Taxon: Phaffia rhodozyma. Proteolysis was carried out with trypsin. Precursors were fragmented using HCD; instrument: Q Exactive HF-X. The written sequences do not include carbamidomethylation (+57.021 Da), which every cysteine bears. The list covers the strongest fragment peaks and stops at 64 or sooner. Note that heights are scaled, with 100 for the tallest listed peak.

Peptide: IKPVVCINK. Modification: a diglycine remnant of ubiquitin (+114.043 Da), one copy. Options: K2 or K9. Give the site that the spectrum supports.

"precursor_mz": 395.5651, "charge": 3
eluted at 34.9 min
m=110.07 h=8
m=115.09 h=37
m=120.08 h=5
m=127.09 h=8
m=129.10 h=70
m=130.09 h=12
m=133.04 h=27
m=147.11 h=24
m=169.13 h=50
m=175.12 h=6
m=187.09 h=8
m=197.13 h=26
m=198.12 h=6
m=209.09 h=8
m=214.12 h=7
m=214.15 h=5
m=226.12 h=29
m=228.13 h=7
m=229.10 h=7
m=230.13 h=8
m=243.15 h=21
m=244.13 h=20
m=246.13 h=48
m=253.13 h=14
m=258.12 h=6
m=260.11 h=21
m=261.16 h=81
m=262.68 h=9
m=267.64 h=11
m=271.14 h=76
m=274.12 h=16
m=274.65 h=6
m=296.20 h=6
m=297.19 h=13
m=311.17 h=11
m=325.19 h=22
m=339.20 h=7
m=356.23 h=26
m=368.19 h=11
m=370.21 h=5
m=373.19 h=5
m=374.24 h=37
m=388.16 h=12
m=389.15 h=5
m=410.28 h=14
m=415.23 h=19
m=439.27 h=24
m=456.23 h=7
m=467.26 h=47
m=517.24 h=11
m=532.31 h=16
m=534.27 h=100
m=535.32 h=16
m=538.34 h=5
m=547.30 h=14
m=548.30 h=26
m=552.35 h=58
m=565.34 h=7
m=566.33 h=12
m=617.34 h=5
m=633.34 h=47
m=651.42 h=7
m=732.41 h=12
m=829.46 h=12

The modification is on K2: IK[GG]PVVCINK. Looking at y_4 at 534.27, b_4 at 552.35 and y_5 at 633.34, the match is with K2, not with K9.

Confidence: 99%
Annotated peaks: y_1-H2O at 129.10, y_1-NH3 at 130.09, immonium C(cam) at 133.04, y_1 at 147.11, y_2-H2O at 243.15, y_2-NH3 at 244.13, y_2 at 261.16, y_4^2 at 267.64, internal-PVV at 296.20, b_2-NH3 at 339.20, b_2 at 356.23, internal-VCI at 373.19, y_3 at 374.24, internal-CIN at 388.16, y_7^2 at 415.23, internal-K[GG]PV at 439.27, internal-PVVC at 456.23, y_4-NH3 at 517.24, y_4 at 534.27, b_4-NH3 at 535.32, internal-K[GG]PVV at 538.34, b_4 at 552.35, y_5 at 633.34, b_5 at 651.42, y_6 at 732.41, y_7 at 829.46